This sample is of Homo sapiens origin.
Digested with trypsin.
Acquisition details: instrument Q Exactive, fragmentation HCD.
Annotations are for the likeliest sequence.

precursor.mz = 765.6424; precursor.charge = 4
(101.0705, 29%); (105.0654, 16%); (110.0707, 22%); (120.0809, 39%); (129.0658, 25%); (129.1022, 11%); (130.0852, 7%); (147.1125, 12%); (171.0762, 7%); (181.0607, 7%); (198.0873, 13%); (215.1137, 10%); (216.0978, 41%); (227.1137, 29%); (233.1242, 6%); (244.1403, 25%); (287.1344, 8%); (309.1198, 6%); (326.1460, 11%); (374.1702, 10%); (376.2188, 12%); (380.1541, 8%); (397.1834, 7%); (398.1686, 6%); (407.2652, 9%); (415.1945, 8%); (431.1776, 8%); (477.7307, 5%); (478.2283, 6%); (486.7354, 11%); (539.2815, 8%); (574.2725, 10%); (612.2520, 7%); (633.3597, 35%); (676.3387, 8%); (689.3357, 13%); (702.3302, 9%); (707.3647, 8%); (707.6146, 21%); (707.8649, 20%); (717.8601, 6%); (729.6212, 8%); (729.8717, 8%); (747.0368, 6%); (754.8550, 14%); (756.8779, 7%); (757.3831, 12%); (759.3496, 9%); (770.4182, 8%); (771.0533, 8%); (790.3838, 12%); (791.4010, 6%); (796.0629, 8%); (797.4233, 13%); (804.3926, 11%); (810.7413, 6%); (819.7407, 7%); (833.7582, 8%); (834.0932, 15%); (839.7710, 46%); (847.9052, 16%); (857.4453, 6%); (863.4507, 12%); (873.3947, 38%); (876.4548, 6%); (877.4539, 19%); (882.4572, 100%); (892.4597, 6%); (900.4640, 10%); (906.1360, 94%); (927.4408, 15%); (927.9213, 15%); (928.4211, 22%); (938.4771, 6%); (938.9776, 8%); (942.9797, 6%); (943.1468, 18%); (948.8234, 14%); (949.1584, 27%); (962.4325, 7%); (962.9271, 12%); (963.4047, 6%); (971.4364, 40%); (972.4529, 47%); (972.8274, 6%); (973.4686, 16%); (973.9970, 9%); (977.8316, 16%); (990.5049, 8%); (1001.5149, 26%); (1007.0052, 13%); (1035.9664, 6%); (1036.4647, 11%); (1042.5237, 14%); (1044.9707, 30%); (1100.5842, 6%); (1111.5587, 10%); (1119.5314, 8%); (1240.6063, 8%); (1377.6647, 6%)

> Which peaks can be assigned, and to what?
147.1125 (y(1) +K) | 407.2652 (y(3) +FL) | 633.3597 (y(5) +PE) | 770.4182 (y(6) +H) | 877.4539 (y(15)(2+)) | 990.5049 (y(17)(2+) +PE) | 839.7710 (y(22)(3+)) | 863.4507 (y(23)(3+) +A) | 882.4572 (y(24)(3+) +G) | 906.1360 (y(25)(3+) +A) | 948.8234 (y(26)(3+) +Q) | 977.8316 (y(27)(3+) +S) | 1001.5149 (y(28)(3+) +A) | 129.0658 (b(2) +GA) | 216.0978 (b(3) +S) | 415.1945 (b(5) +QA) | 129.1022 (y(1)-18) | 130.0852 (y(1)-17) | 198.0873 (b(3)-18) | 326.1460 (b(4)-18) | 397.1834 (b(5)-18) | 398.1686 (b(5)-17) | 973.4686 (b(20)-17(2+)) | 101.0705 (a(2)) | 287.1344 (int(ASQ)) | 374.1702 (int(PEF)) | 110.0707 (imm(H)) | 120.0809 (imm(F)) | 949.1584 (y(26)(3+) isotope)

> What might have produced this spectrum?
GASQAGAPQGRVPEARPNSMVVEHPEFLK [0.99]

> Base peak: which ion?
Identity of m/z 882.4572: y(24)(3+) - the last 24 residues (GAPQGRVPEARPNSMVVEHPEFLK), charge 3+.

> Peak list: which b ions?
b2, b3 and b5.